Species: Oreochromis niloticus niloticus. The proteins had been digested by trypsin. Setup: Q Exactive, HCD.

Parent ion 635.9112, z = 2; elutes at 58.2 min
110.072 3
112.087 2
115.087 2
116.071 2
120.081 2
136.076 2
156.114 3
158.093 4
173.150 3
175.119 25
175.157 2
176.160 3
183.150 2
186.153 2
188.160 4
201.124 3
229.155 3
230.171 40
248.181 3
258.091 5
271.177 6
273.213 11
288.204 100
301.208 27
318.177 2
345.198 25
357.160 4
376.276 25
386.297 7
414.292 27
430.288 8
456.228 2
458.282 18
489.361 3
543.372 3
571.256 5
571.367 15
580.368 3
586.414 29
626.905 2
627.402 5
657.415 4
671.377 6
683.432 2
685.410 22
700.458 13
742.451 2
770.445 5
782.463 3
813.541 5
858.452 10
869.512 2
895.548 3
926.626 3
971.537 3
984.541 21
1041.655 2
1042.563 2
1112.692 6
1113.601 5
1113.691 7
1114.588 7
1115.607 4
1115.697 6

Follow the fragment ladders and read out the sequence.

For the precursor at m/z 635.9112 in charge state 2+, the neutral mass is 1269.808 Da.

y series, read from the C-terminus, beginning at water plus a proton (19.018):
y1 376.276: +357.258 = K(+229.16)
y2 489.361: +113.085 = L/I
y3 586.414: +97.053 = P
y4 700.458: +114.044 = N
y5 813.541: +113.083 = L/I
y6 926.626: +113.085 = L/I
Delta (MH+ - last y): 344.19 = D with the terminal +229.16

Series: b; read from: N-terminus; start: a proton (1.007):
b1 345.198: +344.191 = D with the terminal +229.16
b2 458.282: +113.084 = L/I
b3 571.367: +113.085 = L/I
b4 685.410: +114.043 = N
b5 782.463: +97.053 = P
b6 895.548: +113.085 = L/I
Last b ion to MH+ minus water: 357.26 = K(+229.16)

Answer: the peptide is (tmt)-DLLNPIK(tmt), with calculated mass 1269.806 Da. Note that the steps do not separate L from I.

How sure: 0.99
Fragment matches:
  230.171 cleaved tag
  586.414 y3
  345.198 b1
  376.276 y1
  685.410 b4
  458.282 b2
  571.367 b3
  700.458 y4
  430.288 a2
  813.541 y5
  627.402 precursor-17^2
  657.415 a4
  543.372 a3
  926.626 y6
  895.548 b6
  489.361 y2
  782.463 b5
  683.432 y4-17
  626.905 precursor-18^2